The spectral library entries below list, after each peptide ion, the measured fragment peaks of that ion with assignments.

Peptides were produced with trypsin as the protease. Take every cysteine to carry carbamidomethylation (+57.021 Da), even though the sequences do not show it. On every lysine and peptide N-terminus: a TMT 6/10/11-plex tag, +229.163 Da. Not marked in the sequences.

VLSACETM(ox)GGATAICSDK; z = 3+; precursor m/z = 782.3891
• 133.04=3086 imm(C(cam))
• 156.08=1096
• 157.13=687
• 158.09=663
• 158.96=865
• 159.09=829
• 159.13=835
• 163.02=817
• 175.10=960
• 175.16=770
• 203.10=876
• 214.05=675
• 230.17=2232 cleaved tag
• 231.08=770
• 231.17=1196
• 274.12=1042
• 352.16=841
• 363.13=740 TM(ox)GG internal
• 369.68=835 y4²⁺
• 445.23=740
• 486.75=687
• 506.76=716
• 514.28=900
• 529.35=1072 b3
• 560.27=888
• 560.78=1403
• 561.27=1232
• 569.28=740
• 578.34=3471 y3
• 597.79=971
• 598.29=1575
• 600.38=1060
• 600.40=687 b4
• 602.23=681
• 608.79=669
• 617.29=1096
• 621.31=716
• 624.20=800
• 626.30=1972
• 629.31=882
• 630.80=752
• 652.81=1711
• 674.37=716
• 680.85=1214
• 697.35=841
• 703.34=723
• 713.33=965
• 720.35=705 y4-H2O
• 738.36=10000 y4
• 755.71=989
• 760.44=1155 b5
• 761.42=1557
• 761.72=716
• 772.96=669
• 785.47=693
• 800.47=699
• 851.45=4008 y5
• 889.46=3488 b6
• 922.48=3145 y6
• 972.51=776 b7-H2O
• 990.52=2452 b7
• 1023.53=2422 y7
• 1194.55=681 b9
• 1210.62=788
Certainty: firm

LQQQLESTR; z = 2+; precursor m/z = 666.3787
• 112.08=1198 imm(R-NH3)
• 113.07=638
• 115.09=712
• 116.07=1664
• 125.07=806
• 136.08=753
• 143.08=1371
• 146.09=816
• 153.06=695
• 157.11=1271 y1-H2O
• 157.13=664
• 158.09=4090 y1-NH3
• 171.08=973
• 171.11=926
• 175.12=10000 y1
• 175.16=1276
• 176.16=1470
• 188.16=2647
• 224.14=643
• 230.17=7058 cleaved tag
• 240.10=832
• 248.18=973
• 254.11=712
• 274.15=654
• 343.25=978 b1
• 363.19=1810 y3
• 376.27=790
• 471.31=957 b2
• 502.29=670
• 528.80=648
• 539.80=727
• 575.80=654
• 591.31=816
• 598.37=795
• 599.37=3421 b3
• 634.35=2145
• 634.85=2732
• 635.34=1009
• 635.84=2862
• 636.87=659
• 638.36=826
• 640.36=643
• 645.37=2689
• 645.88=774
• 651.36=648
• 657.37=1335 p-H2O²⁺
• 668.36=748
• 668.88=800
• 723.22=863
• 727.43=2935 b4
• 840.51=2406 b5
• 844.43=884
• 861.44=1595 y7
• 955.44=732
• 969.56=4143 b6
• 972.46=853 y8-NH3
• 989.50=3862 y8
• 1056.57=1167 b7
• 1103.59=732
• 1104.59=748
• 1173.62=3511
• 1174.62=4128
• 1175.63=4248
• 1176.62=2617
Certainty: firm

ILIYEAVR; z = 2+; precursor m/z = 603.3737
• 116.07=999
• 132.11=467
• 136.07=4468 imm(Y)
• 141.13=385
• 142.10=867
• 143.12=1679 AV-CO internal
• 157.13=1098
• 158.09=2595 y1-NH3
• 159.13=540
• 160.14=663
• 171.11=702 AV internal
• 175.12=10000 y1
• 175.16=493
• 176.16=1174
• 184.08=359
• 185.13=993
• 187.13=773
• 188.16=3221
• 199.18=1048
• 200.19=341
• 201.08=616 EA internal
• 217.16=341
• 226.20=383
• 227.18=1106
• 230.17=8601 cleaved tag
• 250.16=338
• 257.16=713 y2-NH3
• 300.16=372
• 315.26=1534 a1
• 343.25=1714 b1
• 345.22=1260 y3
• 399.28=359
• 432.24=349
• 456.34=1912 b2
• 457.35=341
• 474.26=700 y4
• 501.29=584
• 540.81=464
• 546.29=349
• 569.41=346
• 569.42=1331 b3
• 576.30=354
• 582.87=574
• 599.28=519
• 637.32=697 y5
• 704.42=469
• 705.42=516
• 732.49=1007 b4
• 750.41=1043 y6
• 815.72=343
• 834.53=432
• 861.53=3768 b5
• 863.49=2065 y7
• 864.50=2346
• 874.50=341
• 932.55=765
• 932.57=506 b6
• 933.57=1300
• 976.57=1374
• 1031.63=755 b7
• 1032.62=472
• 1047.62=1912
• 1048.61=4430
• 1078.62=346
Certainty: firm

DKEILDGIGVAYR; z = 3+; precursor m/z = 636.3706
• 110.07=2925
• 120.08=2479
• 157.10=2712
• 158.08=3158
• 159.09=2203
• 175.12=9365 y1
• 175.16=4278
• 176.09=2139
• 189.07=2055
• 206.09=2521
• 213.08=3071
• 219.15=2372
• 326.18=2861
• 345.20=2372 b1
• 358.15=2288
• 372.02=2182
• 376.28=4893
• 388.15=2776
• 417.25=3135
• 464.28=3115 b4-NH3²⁺
• 473.29=2692
• 474.34=2838
• 505.35=2500
• 517.84=2182
• 523.27=2459
• 529.34=6506 b5²⁺
• 537.84=2310
• 538.34=2521
• 545.33=3094
• 546.39=2310
• 586.85=9810 b6²⁺
• 591.76=2013
• 603.99=3391
• 610.03=2818
• 615.66=2776
• 622.03=2987
• 626.77=2925
• 630.38=3919 p-H2O³⁺
• 658.40=3220
• 659.40=3983
• 700.42=2226 b9²⁺
• 701.43=2246
• 704.37=4406
• 711.34=2543
• 718.39=2182 y7-NH3
• 725.41=2521
• 735.42=10000 y7
• 748.45=2712
• 803.50=2902 a3
• 816.52=2182
• 835.30=2203
• 839.47=2267
• 850.46=3009 y8
• 856.92=2351
• 867.49=2139
• 875.02=2605
• 875.48=2521
• 875.55=2182
• 875.99=5000
• 876.50=7669
• 919.57=2118
• 963.53=2267 y9
• 1014.56=4175
• 1019.57=3135
Certainty: firm

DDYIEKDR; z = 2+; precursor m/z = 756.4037
• 114.10=391
• 116.07=269
• 155.12=975
• 156.12=731
• 157.11=650 y1-H2O
• 157.13=530
• 158.09=403 y1-NH3
• 158.13=2548
• 159.13=2582
• 173.15=553
• 175.12=10000 y1
• 176.16=1903
• 186.15=338
• 188.16=708
• 230.17=1247 cleaved tag
• 231.18=195
• 290.14=223 y2
• 345.20=595 b1
• 460.22=1678 b2
• 508.34=206
• 526.80=874 y6²⁺
• 527.80=977
• 533.24=202
• 584.31=2484 y7²⁺
• 586.31=235
• 623.29=404 b3
• 632.83=225
• 642.82=244
• 647.40=341 y3
• 647.41=284
• 668.85=196
• 669.35=1470 b7²⁺
• 677.34=192
• 677.84=332
• 678.35=1294
• 703.35=205
• 717.39=274
• 724.37=1170
• 726.39=1000
• 726.89=1035
• 735.39=341
• 735.41=191
• 735.90=436
• 736.37=557 b4
• 747.40=3170 p-H2O²⁺
• 747.90=7591 p-NH3²⁺
• 758.19=319
• 758.47=199
• 758.65=294
• 776.44=795 y4
• 829.50=206
• 866.41=318
• 878.48=274
• 890.53=715
• 1052.59=748 y6
• 1167.62=308 y7
• 1180.56=218
• 1335.68=410
• 1337.69=374 b7
• 1338.65=456
• 1339.71=444
• 1353.68=1011
• 1354.71=249
• 1356.70=496
Certainty: firm